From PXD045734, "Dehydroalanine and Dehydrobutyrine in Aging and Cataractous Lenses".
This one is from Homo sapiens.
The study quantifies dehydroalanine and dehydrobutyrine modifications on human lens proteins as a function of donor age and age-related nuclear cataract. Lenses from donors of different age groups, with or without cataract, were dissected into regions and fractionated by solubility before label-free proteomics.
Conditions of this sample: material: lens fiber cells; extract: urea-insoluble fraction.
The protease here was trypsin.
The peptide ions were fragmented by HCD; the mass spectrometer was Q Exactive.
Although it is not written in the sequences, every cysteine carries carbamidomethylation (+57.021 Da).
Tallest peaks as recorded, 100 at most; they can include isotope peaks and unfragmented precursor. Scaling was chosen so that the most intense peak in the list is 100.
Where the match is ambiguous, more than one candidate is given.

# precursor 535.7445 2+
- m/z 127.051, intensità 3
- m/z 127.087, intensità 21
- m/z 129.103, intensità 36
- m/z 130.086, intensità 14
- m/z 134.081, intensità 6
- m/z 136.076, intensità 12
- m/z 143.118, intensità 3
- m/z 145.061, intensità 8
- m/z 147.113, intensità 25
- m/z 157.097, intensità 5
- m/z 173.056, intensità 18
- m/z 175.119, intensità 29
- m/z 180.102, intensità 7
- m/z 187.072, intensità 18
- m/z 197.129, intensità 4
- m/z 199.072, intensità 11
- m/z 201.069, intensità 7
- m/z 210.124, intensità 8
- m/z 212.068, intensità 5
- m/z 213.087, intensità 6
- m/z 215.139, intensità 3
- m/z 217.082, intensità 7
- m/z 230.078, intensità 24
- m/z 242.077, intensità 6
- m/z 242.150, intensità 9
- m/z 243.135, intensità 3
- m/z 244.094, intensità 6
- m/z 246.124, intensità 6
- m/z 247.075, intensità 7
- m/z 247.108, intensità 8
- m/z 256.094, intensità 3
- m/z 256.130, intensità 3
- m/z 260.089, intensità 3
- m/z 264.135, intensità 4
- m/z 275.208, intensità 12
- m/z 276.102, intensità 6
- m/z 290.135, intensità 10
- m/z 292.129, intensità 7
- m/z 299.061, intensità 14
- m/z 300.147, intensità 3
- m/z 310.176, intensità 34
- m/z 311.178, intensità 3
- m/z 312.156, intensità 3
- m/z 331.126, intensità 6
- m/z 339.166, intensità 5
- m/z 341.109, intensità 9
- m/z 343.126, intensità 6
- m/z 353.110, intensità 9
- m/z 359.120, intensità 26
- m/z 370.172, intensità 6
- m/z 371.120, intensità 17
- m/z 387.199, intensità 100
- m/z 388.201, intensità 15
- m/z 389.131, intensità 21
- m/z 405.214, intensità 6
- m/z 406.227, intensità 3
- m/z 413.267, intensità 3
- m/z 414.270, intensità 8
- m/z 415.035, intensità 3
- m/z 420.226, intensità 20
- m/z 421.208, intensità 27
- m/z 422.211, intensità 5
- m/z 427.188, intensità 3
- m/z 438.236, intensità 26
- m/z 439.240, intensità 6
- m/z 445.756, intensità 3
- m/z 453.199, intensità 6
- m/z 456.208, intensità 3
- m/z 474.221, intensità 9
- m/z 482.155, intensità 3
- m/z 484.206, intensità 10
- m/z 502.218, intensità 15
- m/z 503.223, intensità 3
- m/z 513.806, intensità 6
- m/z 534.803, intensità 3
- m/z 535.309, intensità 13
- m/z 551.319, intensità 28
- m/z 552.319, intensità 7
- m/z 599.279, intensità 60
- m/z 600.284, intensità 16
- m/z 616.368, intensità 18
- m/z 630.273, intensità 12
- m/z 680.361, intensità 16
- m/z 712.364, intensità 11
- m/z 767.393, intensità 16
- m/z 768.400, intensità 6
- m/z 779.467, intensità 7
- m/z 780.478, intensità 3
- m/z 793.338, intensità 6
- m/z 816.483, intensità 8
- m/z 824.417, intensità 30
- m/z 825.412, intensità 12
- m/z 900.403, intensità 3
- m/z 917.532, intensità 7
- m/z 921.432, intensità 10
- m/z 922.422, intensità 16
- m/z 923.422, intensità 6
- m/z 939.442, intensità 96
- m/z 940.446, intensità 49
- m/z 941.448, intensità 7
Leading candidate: MN(+0.98)GSEIQYK, probability 0.99
Modified residues: deamidation on N2
Elemental formula: C45H71N11O17S
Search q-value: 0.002
Peak identities: 939.44 y8 | 940.45 y8 iso1 | 129.10 y1-H2O | 310.18 y2 | 824.42 y7 | 551.32 y4 | 421.21 y3-NH3 | 438.24 y3 | 147.11 y1 | 389.13 internal N(+0.98)GSE | 420.23 y3-H2O | 680.36 y5 | 767.39 y6 | 922.42 y8-NH3 | 130.09 y1-NH3 | 136.08 immonium Y | 921.43 y8-H2O | 941.45 y8 iso2 | 247.08 b2 | 552.32 y4 iso1 | 439.24 y3 iso1 | 242.08 internal N(+0.98)GS-H2O | 405.21 internal IQY | 923.42 y8-NH3 iso1 | 276.10 a3 | 768.40 y6 iso1 | 422.21 y3-NH3 iso1 | 311.18 y2 iso1 | 260.09 internal N(+0.98)GS